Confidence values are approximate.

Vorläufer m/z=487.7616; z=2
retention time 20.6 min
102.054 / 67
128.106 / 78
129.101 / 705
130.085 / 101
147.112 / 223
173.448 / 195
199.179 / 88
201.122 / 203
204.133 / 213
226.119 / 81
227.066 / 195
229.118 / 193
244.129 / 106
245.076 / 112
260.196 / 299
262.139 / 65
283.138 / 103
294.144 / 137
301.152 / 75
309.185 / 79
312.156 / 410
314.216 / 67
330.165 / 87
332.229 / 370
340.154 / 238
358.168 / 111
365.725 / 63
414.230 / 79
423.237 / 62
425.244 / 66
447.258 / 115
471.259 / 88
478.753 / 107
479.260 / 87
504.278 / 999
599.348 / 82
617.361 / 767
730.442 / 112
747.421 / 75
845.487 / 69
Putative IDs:
1. EN(deam)LLGDKGK (firm, 98%)
Elemental formula: C41H71N11O16 | Calculated mass: 973.5080 Da | Error: +0.6 ppm | Matched intensity: 76% | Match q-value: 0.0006 | Protein match: Acyl-CoA dehydrogenase, C-terminal domain protein (bcd2, D5RDU9) | Protein's organism: Fusobacterium nucleatum | Observed mass: 973.509 Da | Order not shown by the fragments: none
Interpreted peaks:
102.054 / 67 a1
128.106 / 78 ?
129.101 / 705 y1-H2O
130.085 / 101 y1-NH3
147.112 / 223 y1
173.448 / 195 ?
199.179 / 88 ?
201.122 / 203 int N(deam)L-CO
204.133 / 213 y2
226.119 / 81 ?
227.066 / 195 b2-H2O
229.118 / 193 int N(deam)L
244.129 / 106 y5-NH3²⁺
245.076 / 112 b2
260.196 / 299 ?
262.139 / 65 ?
283.138 / 103 ?
294.144 / 137 ?
301.152 / 75 int GDK
309.185 / 79 y6²⁺
312.156 / 410 ?
314.216 / 67 y3-H2O
330.165 / 87 a3
332.229 / 370 y3
340.154 / 238 b3-H2O
358.168 / 111 b3
365.725 / 63 y7²⁺
414.230 / 79 y8-H2O²⁺
423.237 / 62 y8²⁺
425.244 / 66 ?
447.258 / 115 y4
471.259 / 88 ?
478.753 / 107 parent-H2O²⁺
479.260 / 87 ?
504.278 / 999 y5
599.348 / 82 y6-H2O
617.361 / 767 y6
730.442 / 112 y7
747.421 / 75 ?
845.487 / 69 y8

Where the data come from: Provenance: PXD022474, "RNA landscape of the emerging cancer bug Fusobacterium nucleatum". The origin of the sample is Fusobacterium nucleatum subsp. nucleatum ATCC 23726. Sample details: strain: ATCC 23726. Proteins were subjected to digestion with trypsin. The mass spectrometer used was Orbitrap Fusion, with HCD as the fragmentation method.